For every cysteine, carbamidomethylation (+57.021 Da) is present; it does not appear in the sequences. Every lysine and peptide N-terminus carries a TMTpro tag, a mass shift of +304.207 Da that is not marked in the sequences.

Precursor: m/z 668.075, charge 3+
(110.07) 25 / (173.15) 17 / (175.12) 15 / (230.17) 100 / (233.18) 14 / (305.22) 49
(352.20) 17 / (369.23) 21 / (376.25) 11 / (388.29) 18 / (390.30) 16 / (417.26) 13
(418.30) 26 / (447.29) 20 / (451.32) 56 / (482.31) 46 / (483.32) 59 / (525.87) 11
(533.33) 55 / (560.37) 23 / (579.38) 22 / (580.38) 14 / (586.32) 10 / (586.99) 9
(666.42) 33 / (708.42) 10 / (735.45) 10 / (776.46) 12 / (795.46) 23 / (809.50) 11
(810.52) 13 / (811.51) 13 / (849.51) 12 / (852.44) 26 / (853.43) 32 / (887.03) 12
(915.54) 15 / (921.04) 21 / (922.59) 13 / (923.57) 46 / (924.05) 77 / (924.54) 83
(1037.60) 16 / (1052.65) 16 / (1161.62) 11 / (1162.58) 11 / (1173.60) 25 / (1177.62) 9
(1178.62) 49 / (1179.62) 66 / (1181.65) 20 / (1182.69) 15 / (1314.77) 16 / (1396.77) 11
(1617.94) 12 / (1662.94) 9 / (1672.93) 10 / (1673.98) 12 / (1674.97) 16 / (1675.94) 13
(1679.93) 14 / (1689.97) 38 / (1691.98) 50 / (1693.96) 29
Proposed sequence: LDKIEESQK (99%)
PTMs: only the fixed ones | Elemental formula: C70[13C]21H155N15[15N]6O27 | Calculated mass: 2001.1928 Da | Share of listed intensity explained: 24% | Bond coverage: 7 of 8 | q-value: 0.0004 | Protein: Protein FAM81A (Fam81a, Q3UXZ6) | Residues: 277-285 | Organism: Mus musculus | Precursor neutral mass: 2001.203 Da | Order not shown by the fragments: I4-E5
Fragment assignments:
- y1, 451.32
- y2, 579.38
- y3, 666.42
- y4, 795.46
- y6, 1037.60
- y7^2, 735.45
- b1, 418.30
- b2, 533.33
- b3^2, 483.32
- b8^2, 776.46
- a1, 390.30
- cleaved tag, 305.22

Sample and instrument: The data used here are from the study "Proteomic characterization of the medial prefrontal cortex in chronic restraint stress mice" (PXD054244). Sample: Mus musculus. Experimental condition: material: medial prefrontal cortex. The protease used was trypsin. Instrument | Orbitrap Fusion Lumos.